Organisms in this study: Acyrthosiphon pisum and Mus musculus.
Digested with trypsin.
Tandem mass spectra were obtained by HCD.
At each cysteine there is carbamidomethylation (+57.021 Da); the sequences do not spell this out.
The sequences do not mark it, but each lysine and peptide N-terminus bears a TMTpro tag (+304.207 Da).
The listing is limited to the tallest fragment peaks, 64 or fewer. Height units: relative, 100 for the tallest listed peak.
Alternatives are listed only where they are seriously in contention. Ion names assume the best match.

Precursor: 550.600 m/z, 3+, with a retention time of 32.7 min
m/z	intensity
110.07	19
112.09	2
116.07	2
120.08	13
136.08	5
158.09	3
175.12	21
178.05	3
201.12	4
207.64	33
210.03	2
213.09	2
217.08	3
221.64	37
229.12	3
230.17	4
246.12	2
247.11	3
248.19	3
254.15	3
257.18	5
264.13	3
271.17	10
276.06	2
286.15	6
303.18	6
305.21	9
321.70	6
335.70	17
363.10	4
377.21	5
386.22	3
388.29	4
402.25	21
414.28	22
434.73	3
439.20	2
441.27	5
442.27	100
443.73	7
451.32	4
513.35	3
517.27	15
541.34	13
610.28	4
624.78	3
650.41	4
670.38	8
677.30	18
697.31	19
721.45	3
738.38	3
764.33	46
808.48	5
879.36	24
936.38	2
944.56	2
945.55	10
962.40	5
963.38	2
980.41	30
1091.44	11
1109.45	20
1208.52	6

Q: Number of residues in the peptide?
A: 11 residues long.

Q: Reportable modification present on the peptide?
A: Yes, record deamidation on N5.

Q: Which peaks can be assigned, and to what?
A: 175.12: y1 | 303.18: y2 | 402.25: y3 | 517.27: y4 | 677.30: y5 | 764.33: y6 | 879.36: y7 | 980.41: y8 | 1109.45: y9 | 1208.52: y10 | 442.27: b1 | 221.64: b1^2+ | 541.34: b2 | 271.17: b2^2+ | 670.38: b3 | 335.70: b3^2+ | 386.22: b4^2+ | 443.73: b5^2+ | 624.78: b8^2+ | 158.09: y1-NH3 | 286.15: y2-NH3 | 962.40: y8-H2O | 963.38: y8-NH3 | 1091.44: y9-H2O | 377.21: b4-H2O^2+ | 434.73: b5-H2O^2+ | 414.28: a1 | 513.35: a2 | 201.12: internal VE-CO | 217.08: internal TN[+0.9840] | 229.12: internal VE | 276.06: internal CD | 363.10: internal N[+0.9840]SC | 110.07: imm(H) | 112.09: imm(R-NH3) | 305.21: intact tag

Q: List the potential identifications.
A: HVETN[+0.9840]SCDVQR, almost certain

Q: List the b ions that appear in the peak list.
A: b1, b2, b3, b4, b5 and b8.